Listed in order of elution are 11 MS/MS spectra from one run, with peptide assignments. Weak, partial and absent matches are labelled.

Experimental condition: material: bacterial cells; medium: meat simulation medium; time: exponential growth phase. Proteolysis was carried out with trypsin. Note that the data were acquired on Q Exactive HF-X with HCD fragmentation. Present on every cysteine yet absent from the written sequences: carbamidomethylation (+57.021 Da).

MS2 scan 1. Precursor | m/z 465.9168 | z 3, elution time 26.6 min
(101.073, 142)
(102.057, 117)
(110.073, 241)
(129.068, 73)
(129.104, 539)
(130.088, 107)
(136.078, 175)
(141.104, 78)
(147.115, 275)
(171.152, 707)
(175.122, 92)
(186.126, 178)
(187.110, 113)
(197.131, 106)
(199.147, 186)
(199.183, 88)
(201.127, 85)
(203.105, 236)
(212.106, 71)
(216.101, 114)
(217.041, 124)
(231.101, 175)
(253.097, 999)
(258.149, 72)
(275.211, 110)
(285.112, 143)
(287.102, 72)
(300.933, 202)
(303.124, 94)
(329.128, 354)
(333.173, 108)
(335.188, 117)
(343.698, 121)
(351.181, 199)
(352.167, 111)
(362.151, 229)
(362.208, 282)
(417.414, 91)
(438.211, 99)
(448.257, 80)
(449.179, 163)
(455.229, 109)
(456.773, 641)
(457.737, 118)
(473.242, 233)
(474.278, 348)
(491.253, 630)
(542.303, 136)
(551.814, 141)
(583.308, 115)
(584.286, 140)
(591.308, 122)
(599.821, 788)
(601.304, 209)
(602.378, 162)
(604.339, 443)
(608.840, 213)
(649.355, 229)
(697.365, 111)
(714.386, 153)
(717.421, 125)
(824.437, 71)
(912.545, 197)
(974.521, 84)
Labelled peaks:
- y1 +K, 147.115
- y2 +K, 275.211
- y7, 824.437
- b2 +TE, 231.101
- b8²⁺, 455.229
- y1-H2O, 129.104
- y1-NH3, 130.088
- y3-NH3²⁺, 187.110
- a2, 203.105
- imm. E, 102.057
- imm. H, 110.073
Leading candidate: TEEVIAEHPDKK
Est. probability: 70%
Other candidates: SLYNARSIETNK (10%)
The evidence is split between these peptides.
Precursor neutral mass: 1394.729 Da

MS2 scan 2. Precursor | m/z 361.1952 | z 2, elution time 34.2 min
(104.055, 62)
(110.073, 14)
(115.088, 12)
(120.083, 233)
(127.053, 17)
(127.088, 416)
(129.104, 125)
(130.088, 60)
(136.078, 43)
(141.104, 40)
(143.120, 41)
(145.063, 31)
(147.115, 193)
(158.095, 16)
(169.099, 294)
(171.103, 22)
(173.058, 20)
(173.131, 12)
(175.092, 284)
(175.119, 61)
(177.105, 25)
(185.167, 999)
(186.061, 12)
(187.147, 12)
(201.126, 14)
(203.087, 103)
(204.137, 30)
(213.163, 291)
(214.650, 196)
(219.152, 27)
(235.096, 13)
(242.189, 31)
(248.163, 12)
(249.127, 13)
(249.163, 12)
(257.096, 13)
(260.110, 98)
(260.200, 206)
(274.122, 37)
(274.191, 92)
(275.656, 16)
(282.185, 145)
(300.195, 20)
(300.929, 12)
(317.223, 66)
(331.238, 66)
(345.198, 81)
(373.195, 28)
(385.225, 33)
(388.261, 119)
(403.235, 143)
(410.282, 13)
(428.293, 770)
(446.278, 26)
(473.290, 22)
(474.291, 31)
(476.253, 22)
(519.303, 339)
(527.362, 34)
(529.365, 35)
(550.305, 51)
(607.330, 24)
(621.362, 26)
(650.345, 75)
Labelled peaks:
- y1 +K, 147.115
- y2 +I, 260.200
- y3 +G, 317.223
- y4 +A, 388.261
- y5 +M, 519.303
- y6 +M, 650.345
- b2 +AM, 203.087
- y1-H2O, 129.104
- y1-NH3, 130.088
- y2-H2O, 242.189
- y3-NH3, 300.195
- a2, 175.092
- MAG internal, 260.110
- MAGI internal, 373.195
- imm. M, 104.055
Leading candidate: AMMAGIK
Est. probability: 99%
Other candidates: none
Modified residues: none; Elemental formula: C30H56N8O8S2; Precursor neutral mass: 720.376 Da

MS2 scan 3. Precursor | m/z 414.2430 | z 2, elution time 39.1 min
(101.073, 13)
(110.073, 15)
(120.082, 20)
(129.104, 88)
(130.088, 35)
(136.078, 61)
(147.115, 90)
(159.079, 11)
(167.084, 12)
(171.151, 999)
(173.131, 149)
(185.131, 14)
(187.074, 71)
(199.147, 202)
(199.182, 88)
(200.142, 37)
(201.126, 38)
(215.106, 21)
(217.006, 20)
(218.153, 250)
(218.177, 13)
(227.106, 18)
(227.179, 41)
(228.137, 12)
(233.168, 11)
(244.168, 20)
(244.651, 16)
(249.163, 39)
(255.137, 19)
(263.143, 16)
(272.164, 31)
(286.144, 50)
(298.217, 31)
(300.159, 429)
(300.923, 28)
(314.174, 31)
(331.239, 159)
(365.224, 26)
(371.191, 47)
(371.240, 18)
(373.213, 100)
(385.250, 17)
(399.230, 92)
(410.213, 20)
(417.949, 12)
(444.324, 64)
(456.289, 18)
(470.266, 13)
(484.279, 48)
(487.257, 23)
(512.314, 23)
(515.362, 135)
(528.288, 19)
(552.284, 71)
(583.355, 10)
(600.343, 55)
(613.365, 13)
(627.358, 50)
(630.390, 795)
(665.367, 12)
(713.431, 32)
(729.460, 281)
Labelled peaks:
- y1 +K, 147.115
- y2 +A, 218.153
- y3 +F, 365.224
- y4 +Y, 528.288
- y5 +V, 627.358
- b2 +TV, 201.126
- y1-H2O, 129.104
- y1-NH3, 130.088
- y2-H2O, 200.142
- a2, 173.131
- imm. F, 120.082
- imm. Y, 136.078
Leading candidate: TVVYFAK
Est. probability: 90%
Other candidates: none
Modified residues: none; Elemental formula: C41H62N8O10; Precursor neutral mass: 826.471 Da
Probably co-isolated: VVDALIAK, charge 2, m/z 414.77; its peaks: b2 199.147, b3 314.174, y3 331.239, y4 444.324, y5 515.362, y6 630.390, y7 729.460

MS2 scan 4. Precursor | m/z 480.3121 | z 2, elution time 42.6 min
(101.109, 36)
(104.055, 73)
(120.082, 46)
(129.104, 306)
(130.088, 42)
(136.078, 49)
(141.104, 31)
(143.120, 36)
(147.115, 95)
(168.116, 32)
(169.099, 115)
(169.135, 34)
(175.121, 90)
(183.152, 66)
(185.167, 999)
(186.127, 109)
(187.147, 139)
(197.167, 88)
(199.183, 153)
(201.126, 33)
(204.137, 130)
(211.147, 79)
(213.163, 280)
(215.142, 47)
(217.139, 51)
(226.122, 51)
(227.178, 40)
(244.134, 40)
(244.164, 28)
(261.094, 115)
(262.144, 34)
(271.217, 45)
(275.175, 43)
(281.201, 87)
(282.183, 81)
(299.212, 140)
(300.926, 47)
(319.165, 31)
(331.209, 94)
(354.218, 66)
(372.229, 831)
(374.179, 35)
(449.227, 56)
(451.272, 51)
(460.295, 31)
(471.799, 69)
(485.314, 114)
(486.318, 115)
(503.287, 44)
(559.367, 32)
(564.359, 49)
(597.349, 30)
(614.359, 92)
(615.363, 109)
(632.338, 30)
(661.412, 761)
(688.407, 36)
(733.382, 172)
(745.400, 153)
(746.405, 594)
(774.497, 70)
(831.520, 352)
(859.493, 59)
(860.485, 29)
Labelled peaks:
- y1 +R, 175.121
- y3 +YL, 451.272
- y4 +I, 564.359
- y5 +P, 661.412
- y5²⁺, 331.209
- y6 +L, 774.497
- y7 +G, 831.520
- b2 +KG, 186.127
- b3 +L, 299.212
- b2-H2O, 168.116
- b2-NH3, 169.099
- b3-H2O, 281.201
- b3-NH3, 282.183
- a1, 101.109
- a3, 271.217
- precursor-NH3²⁺, 471.799
- imm. Y, 136.078
Leading candidate: KGLPIYLR
Est. probability: 99%
Other candidates: none
Modified residues: none; Elemental formula: C46H78N12O10; Precursor neutral mass: 958.610 Da
Probably co-isolated: VIMEIPAGK, charge 2, m/z 479.28; its peaks: y1 147.115, y2 204.137, b2 213.163, y3 275.175, y4 372.229, y5 485.314, y6 614.359, y7 745.400

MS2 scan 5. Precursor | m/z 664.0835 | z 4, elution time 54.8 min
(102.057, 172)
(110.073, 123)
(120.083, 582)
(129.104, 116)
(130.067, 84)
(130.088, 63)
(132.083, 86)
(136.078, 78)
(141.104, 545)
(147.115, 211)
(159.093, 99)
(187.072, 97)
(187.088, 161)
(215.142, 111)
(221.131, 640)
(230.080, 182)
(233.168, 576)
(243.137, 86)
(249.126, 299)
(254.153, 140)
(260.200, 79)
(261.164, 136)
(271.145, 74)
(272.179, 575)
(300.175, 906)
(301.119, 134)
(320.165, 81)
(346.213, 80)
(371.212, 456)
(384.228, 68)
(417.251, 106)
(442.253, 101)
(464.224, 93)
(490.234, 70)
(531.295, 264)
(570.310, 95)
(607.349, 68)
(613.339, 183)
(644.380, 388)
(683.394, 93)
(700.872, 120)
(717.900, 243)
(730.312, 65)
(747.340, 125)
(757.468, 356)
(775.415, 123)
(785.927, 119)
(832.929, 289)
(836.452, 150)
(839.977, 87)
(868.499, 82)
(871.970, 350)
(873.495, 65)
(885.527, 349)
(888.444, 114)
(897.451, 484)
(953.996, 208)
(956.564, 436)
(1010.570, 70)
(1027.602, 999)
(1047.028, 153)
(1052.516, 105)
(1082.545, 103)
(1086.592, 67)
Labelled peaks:
- y1 +K, 147.115
- y2 +L, 260.200
- y5 +SEH, 613.339
- y7 +FI, 873.495
- y11²⁺, 717.900
- y12²⁺ +D, 775.415
- y13²⁺ +D, 832.929
- y14²⁺ +E, 897.451
- y15²⁺ +I, 953.996
- y17²⁺ +GE, 1047.028
- y18²⁺ +A, 1082.545
- b2 +FI, 261.164
- b4 +ND, 490.234
- b7 +AGE, 747.340
- y1-H2O, 129.104
- y1-NH3, 130.088
- y14-H2O²⁺, 888.444
- b7-NH3, 730.312
- a2, 233.168
- NDA internal, 301.119
- imm. E, 102.057
- imm. H, 110.073
- imm. F, 120.083
- imm. Y, 136.078
Leading candidate: FINDAGEIEDDYRIEFISEHLK
Est. probability: 99%
Other candidates: none
Modified residues: none; Elemental formula: C119H177N29O40; Precursor neutral mass: 2652.305 Da
Probably co-isolated: LWAAQLINAAQK, charge 2, m/z 663.89; its peaks: b2 300.175, y3 346.213, b3 371.212, y4 417.251, b4 442.253, y5 531.295, b5 570.310, y6 644.380, b6 683.394, y7 757.468, y8 885.527, y9 956.564, y10 1027.602

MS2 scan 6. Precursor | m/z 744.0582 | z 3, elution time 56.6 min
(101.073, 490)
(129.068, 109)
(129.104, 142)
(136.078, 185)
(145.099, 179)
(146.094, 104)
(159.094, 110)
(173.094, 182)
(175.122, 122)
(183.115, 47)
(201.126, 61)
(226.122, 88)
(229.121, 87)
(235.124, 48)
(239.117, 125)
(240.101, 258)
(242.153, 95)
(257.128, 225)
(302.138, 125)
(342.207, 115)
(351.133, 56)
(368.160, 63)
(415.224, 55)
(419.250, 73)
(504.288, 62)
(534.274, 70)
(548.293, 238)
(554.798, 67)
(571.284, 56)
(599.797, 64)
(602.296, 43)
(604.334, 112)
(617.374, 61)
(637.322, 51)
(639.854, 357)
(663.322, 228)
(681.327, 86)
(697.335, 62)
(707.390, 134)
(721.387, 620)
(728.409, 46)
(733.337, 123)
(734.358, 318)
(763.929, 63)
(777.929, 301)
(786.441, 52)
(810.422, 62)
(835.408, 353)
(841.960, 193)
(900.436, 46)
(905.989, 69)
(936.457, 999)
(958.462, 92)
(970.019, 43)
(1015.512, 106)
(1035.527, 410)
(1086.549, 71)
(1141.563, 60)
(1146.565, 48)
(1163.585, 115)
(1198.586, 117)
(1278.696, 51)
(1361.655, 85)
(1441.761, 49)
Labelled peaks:
- y10, 1141.563
- y10²⁺, 571.284
- y11 +G, 1198.586
- y11²⁺, 599.797
- y12 +Y, 1361.655
- y12²⁺, 681.327
- b2 +TA, 173.094
- b3 +E, 302.138
- b4 +L, 415.224
- y1-H2O, 129.104
- y7-H2O, 810.422
- a2, 145.099
- imm. Y, 136.078
Leading candidate: TAELIDLIYGPESNTESHLK
Est. probability: 90%
Other candidates: none
Modified residues: none; Elemental formula: C98H156N24O35; Precursor neutral mass: 2229.153 Da

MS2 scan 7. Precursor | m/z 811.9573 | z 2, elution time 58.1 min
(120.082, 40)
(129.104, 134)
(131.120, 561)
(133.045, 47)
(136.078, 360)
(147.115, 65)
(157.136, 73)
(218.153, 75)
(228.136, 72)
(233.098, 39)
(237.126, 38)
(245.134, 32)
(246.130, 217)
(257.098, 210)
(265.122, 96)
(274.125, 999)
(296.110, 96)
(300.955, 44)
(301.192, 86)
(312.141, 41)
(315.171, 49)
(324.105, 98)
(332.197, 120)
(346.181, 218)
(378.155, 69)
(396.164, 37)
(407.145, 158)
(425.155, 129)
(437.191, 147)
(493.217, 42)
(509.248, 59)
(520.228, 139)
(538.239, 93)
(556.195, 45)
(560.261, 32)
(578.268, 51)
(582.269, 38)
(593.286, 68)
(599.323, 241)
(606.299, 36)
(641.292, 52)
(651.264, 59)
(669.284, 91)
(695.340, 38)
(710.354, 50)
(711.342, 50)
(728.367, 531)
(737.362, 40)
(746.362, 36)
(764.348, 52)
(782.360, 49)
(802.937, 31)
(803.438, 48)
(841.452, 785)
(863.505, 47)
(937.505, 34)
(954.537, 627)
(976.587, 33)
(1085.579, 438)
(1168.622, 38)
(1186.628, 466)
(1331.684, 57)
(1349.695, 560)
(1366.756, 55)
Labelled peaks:
- y7, 863.505
- y8 +I, 976.587
- y11 +FNE, 1366.756
- y11-NH3, 1349.695
- precursor-H2O²⁺, 802.937
- precursor-NH3²⁺, 803.438
- imm. F, 120.082
- imm. Y, 136.078
Leading candidate: KQFNEIYDLLAIR
Est. probability: 90%
Other candidates: none
Modified residues: none; Elemental formula: C75H119N19O21; Precursor neutral mass: 1621.900 Da

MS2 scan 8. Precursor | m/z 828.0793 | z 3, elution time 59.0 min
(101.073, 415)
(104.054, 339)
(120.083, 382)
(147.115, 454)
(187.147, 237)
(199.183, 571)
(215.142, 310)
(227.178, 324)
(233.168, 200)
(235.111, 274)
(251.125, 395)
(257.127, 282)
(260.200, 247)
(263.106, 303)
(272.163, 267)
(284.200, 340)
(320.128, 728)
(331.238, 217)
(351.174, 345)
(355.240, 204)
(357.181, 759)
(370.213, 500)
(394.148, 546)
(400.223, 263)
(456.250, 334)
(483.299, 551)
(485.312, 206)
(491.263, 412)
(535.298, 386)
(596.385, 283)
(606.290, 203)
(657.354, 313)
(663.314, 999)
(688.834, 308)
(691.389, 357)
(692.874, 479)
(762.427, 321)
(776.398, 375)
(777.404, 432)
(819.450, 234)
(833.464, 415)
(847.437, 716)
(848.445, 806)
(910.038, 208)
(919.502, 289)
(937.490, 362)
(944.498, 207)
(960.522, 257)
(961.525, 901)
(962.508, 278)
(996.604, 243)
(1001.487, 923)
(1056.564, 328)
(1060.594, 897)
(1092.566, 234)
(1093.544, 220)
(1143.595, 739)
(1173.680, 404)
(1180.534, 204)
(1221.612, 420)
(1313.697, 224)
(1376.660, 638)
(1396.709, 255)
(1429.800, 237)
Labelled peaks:
- y1 +K, 147.115
- y10, 1180.534
- y12 +PV, 1376.660
- y12²⁺, 688.834
- b3 +LDQ, 357.181
- b4 +V, 456.250
- imm. Q, 101.073
- imm. M, 104.054
- imm. F, 120.083
Leading candidate: LDQVITGMTFPVSMSWGNHSFK
Est. probability: 60%
Other candidates: none
Precursor neutral mass: 2481.216 Da

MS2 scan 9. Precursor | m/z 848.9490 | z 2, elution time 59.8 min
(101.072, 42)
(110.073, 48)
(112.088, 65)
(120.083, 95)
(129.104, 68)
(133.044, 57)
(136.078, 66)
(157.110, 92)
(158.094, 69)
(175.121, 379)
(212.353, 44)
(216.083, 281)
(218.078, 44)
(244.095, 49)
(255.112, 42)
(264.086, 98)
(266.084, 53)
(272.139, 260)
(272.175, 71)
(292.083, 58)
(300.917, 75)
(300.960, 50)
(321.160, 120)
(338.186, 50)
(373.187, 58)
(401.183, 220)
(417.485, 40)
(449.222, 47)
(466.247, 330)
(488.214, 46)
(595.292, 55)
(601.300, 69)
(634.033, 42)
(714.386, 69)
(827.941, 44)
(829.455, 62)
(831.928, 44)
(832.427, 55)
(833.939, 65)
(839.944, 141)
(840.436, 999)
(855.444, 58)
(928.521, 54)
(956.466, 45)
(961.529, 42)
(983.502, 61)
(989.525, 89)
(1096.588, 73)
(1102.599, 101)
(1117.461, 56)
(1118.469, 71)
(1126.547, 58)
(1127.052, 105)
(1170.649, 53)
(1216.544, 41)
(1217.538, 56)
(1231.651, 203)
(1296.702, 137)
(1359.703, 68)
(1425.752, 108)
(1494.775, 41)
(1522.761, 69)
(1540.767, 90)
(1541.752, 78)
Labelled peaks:
- y1 +R, 175.121
- y2 +Y, 338.186
- y3 +Q, 466.247
- y4 +E, 595.292
- y6 +FI, 855.444
- y7 +Q, 983.502
- y8 +L, 1096.588
- y10 +SI, 1296.702
- y11 +E, 1425.752
- y12 +D, 1540.767
- b2 +RD, 272.139
- b3 +E, 401.183
- b4 +S, 488.214
- b5 +I, 601.300
- b6 +L, 714.386
- b8 +QF, 989.525
- b9 +I, 1102.599
- b10 +E, 1231.651
- b11 +Q, 1359.703
- b12 +Y, 1522.761
- y1-H2O, 157.110
- y1-NH3, 158.094
- y2-NH3, 321.160
- y3-NH3, 449.222
- b2-NH3, 255.112
- a3, 373.187
- a12, 1494.775
- precursor-H2O²⁺, 839.944
- precursor-NH3²⁺, 840.436
- imm. Q, 101.072
- imm. R-NH3, 112.088
- imm. F, 120.083
- imm. Y, 136.078
Leading candidate: RDESILQFIEQYR
Est. probability: 99%
Other candidates: none
Modified residues: none; Elemental formula: C75H117N21O24; Precursor neutral mass: 1695.883 Da

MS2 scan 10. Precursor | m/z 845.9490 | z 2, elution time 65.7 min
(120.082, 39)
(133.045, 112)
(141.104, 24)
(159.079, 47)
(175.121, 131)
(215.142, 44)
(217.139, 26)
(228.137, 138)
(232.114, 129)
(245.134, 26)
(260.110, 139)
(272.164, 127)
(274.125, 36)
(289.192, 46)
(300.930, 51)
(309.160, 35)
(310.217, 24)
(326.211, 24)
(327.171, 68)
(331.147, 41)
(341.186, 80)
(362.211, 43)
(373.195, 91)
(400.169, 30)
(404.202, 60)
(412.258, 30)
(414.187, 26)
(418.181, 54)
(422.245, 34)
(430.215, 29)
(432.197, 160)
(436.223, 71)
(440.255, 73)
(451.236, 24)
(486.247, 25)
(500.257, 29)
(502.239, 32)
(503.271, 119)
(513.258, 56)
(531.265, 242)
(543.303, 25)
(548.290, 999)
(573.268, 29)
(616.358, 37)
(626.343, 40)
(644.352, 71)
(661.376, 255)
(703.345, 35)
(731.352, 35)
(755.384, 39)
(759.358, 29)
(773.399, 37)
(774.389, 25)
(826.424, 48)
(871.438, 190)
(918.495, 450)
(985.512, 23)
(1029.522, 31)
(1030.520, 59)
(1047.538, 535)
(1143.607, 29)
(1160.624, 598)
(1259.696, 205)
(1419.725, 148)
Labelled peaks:
- y1 +R, 175.121
- y3 +FE, 451.236
- y4 +P, 548.290
- y5 +I, 661.376
- y7 +AW, 918.495
- y8 +E, 1047.538
- y9 +L, 1160.624
- y10 +V, 1259.696
- y11 +C, 1419.725
- b2 +TG, 159.079
- b3 +I, 272.164
- b4 +C, 432.197
- b5 +V, 531.265
- b6 +L, 644.352
- b7 +E, 773.399
- b9 +AW, 1030.520
- b10 +I, 1143.607
- y8-H2O, 1029.522
- b4-H2O, 414.187
- b5-H2O, 513.258
- b6-H2O, 626.343
- b7-H2O, 755.384
- b8-H2O, 826.424
- a4, 404.202
- a5, 503.271
- a6, 616.358
- CV-CO internal, 232.114
- PF internal, 245.134
- CV internal, 260.110
- IC internal, 274.125
- GIC internal, 331.147
- ICV internal, 373.195
- GICV internal, 430.215
- LEAW internal, 500.257
- CVLE internal, 502.239
- imm. F, 120.082
- imm. C(cam), 133.045
Leading candidate: TGICVLEAWIPFER
Est. probability: 99%
Other candidates: none
Modified residues: only the fixed ones; Elemental formula: C78H119N19O21S; Precursor neutral mass: 1689.883 Da

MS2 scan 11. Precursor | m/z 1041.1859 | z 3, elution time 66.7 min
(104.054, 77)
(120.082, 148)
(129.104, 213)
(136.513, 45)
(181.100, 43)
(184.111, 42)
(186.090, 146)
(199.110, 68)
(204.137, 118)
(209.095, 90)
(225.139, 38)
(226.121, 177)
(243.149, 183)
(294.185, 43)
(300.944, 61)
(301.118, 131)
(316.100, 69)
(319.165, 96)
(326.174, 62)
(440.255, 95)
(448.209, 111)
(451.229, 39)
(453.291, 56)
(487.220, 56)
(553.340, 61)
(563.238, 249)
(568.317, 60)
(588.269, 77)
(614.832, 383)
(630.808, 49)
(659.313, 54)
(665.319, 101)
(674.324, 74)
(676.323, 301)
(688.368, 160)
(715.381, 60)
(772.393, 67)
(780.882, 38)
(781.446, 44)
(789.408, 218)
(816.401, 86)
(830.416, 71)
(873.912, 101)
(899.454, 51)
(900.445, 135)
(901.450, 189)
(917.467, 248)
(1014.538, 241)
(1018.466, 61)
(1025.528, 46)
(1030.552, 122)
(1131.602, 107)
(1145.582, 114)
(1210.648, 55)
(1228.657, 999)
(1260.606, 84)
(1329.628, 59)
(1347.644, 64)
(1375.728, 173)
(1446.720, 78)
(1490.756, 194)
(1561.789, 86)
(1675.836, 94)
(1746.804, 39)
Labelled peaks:
- y2 +GK, 204.137
- y3 +D, 319.165
- y4 +E, 448.209
- y5 +D, 563.238
- y6 +L, 676.323
- y7 +I, 789.408
- y8 +Q, 917.467
- y9 +I, 1030.552
- y10 +T, 1131.602
- y11 +P, 1228.657
- y11²⁺, 614.832
- y12 +F, 1375.728
- y12²⁺, 688.368
- y13 +D, 1490.756
- y14 +A, 1561.789
- y15 +N, 1675.836
- b2 +NK, 243.149
- b4 +PI, 453.291
- b5 +D, 568.317
- b6 +F, 715.381
- b7 +D, 830.416
- b8 +A, 901.450
- b8²⁺, 451.229
- b9 +L, 1014.538
- b10 +M, 1145.582
- b11 +D, 1260.606
- b11²⁺, 630.808
- b12 +S, 1347.644
- b12²⁺, 674.324
- b13 +V, 1446.720
- b14²⁺ +N, 780.882
- b15²⁺ +A, 816.401
- b16²⁺ +D, 873.912
- y1-H2O, 129.104
- y8-H2O, 899.454
- y8-NH3, 900.445
- y11-H2O, 1210.648
- y14-H2O²⁺, 772.393
- b2-H2O, 225.139
- b2-NH3, 226.121
- b12-H2O, 1329.628
- b12-H2O²⁺, 665.319
- PT-H2O internal, 181.100
- NA internal, 186.090
- PT internal, 199.110
- NAD internal, 301.118
- PID internal, 326.174
- PTIQ internal, 440.255
- PTIQI internal, 553.340
- PIDFD internal, 588.269
- PIDFDA internal, 659.313
- imm. M, 104.054
- imm. F, 120.082
Leading candidate: NKPIDFDALMDSVNADFPTIQILDEDGK
Est. probability: 99%
Other candidates: none
Modified residues: none; Elemental formula: C137H213N33O48S; Precursor neutral mass: 3120.536 Da